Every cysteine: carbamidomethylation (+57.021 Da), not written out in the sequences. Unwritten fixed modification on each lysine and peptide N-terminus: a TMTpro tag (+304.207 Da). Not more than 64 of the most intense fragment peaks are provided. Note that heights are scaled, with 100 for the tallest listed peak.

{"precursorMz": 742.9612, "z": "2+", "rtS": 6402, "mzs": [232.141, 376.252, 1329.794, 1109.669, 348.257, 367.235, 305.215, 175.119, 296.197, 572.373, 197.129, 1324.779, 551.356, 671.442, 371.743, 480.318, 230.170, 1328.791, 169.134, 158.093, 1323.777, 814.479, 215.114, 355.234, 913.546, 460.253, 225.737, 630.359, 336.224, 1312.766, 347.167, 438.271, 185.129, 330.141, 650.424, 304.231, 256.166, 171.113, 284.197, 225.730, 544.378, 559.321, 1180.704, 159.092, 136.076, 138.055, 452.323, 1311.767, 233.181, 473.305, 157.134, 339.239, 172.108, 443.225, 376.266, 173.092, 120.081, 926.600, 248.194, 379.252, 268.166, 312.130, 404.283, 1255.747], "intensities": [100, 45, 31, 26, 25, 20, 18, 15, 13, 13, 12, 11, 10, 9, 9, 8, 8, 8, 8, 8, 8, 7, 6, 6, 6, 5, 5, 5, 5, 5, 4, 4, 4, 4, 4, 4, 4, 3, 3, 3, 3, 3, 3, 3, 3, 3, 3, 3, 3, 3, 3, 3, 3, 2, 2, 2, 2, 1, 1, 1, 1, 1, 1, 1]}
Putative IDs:
1) APVVAIAVLDGR - 99%
Calculated monoisotopic mass: 1483.9047 Da; Precursor error: +2.1 ppm; Bonds covered: 10 of 11; Precursor neutral mass: 1483.908 Da
Interpreted peaks: y1+ (175.119); y2+ (232.141); y3+ (347.167); y4+ (460.253); y5+ (559.321); y6+ (630.359); y8+ (814.479); y9+ (913.546); y11+ (1109.669); b1+ (376.252); b2+ (473.305); b3+ (572.373); b4+ (671.442); b7+ (926.600); y1-NH3+ (158.093); y2-NH3+ (215.114); y3-NH3+ (330.141); y4-NH3+ (443.225); a1+ (348.257); a3+ (544.378); internal AI-CO (157.134); internal PV-CO (169.134); internal VA (171.113); internal AI (185.129); internal PV (197.129); internal AIA (256.166); internal VAI (284.197); internal PVV (296.197); internal VAIA (355.234); internal PVVA (367.235); internal PVVAI (480.318); internal PVVAIA (551.356); cleaved tag (305.215)

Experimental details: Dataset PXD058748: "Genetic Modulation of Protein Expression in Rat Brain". Origin (species): Rattus norvegicus. Conditions of this sample: material: whole brain. The protease used was trypsin. Fragment spectra were generated by HCD and measured on Orbitrap Fusion.